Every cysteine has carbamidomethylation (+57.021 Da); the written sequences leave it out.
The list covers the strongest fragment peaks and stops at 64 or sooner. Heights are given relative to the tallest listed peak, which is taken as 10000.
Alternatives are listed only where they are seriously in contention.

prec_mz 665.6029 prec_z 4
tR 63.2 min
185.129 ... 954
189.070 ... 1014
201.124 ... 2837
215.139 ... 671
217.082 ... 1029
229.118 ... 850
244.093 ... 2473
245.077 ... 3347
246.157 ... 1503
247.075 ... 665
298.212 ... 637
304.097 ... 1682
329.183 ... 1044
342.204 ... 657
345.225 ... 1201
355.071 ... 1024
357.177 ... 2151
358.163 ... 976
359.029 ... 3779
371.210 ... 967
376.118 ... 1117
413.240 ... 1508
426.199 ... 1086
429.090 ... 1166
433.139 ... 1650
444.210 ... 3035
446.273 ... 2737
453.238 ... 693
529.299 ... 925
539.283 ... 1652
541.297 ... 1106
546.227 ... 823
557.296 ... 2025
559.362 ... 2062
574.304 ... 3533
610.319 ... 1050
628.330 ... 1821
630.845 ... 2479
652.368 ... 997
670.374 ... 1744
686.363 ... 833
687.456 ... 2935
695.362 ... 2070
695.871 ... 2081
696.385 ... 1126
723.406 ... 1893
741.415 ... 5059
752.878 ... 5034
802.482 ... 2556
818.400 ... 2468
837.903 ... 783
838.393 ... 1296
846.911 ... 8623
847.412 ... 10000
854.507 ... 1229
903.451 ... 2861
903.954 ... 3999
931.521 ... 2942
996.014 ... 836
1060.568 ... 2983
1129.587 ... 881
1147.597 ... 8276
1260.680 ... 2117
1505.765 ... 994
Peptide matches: {"SLQDIIAILGMDELSEEDKLTVAR": 0.99}
Theoretical neutral mass: 2658.3786 Da
Intensity explained: 87%
Cleavages seen: 21 of 23
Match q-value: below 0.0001
Precursor neutral mass: 2658.382 Da
Order taken from the database: S1-L2, A23-R24
Labelled peaks: 185.129 = int(IA); 189.070 = int(GM); 201.124 = b_2; 215.139 = int(LT); 217.082 = int(SE); 229.118 = int(DI); 244.093 = int(QD); 245.077 = int(DE); 246.157 = y_2; 247.075 = int(MD); 298.212 = int(IIA); 304.097 = int(GMD); 329.183 = b_3; 342.204 = int(DII); 345.225 = y_3; 357.177 = int(LQD); 358.163 = int(DEL); 376.118 = int(MDE); 413.240 = int(DIIA); 426.199 = b_4-H2O; 433.139 = int(GMDE); 444.210 = b_4; 446.273 = y_4; 529.299 = a_5; 539.283 = b_5-H2O; 557.296 = b_5; 559.362 = y_5; 574.304 = y_10²⁺; 630.845 = y_11²⁺; 652.368 = b_6-H2O; 670.374 = b_6; 686.363 = y_12-H2O²⁺; 687.456 = y_6; 695.362 = y_12²⁺; 723.406 = b_7-H2O; 741.415 = b_7; 752.878 = y_13²⁺; 802.482 = y_7; 818.400 = y_14²⁺; 837.903 = y_15-H2O²⁺; 838.393 = y_15-NH3²⁺; 846.911 = y_15²⁺; 847.412 = y_15²⁺+i; 854.507 = b_8; 903.451 = y_16²⁺; 903.954 = y_16²⁺+i; 931.521 = y_8; 1060.568 = y_9; 1129.587 = y_10-H2O; 1147.597 = y_10; 1260.680 = y_11

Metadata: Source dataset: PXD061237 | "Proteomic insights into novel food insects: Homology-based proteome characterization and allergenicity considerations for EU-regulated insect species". The sample: material: dried whole insect powder. Enzymatic digestion was performed using trypsin. Instrument of acquisition: Q Exactive HF.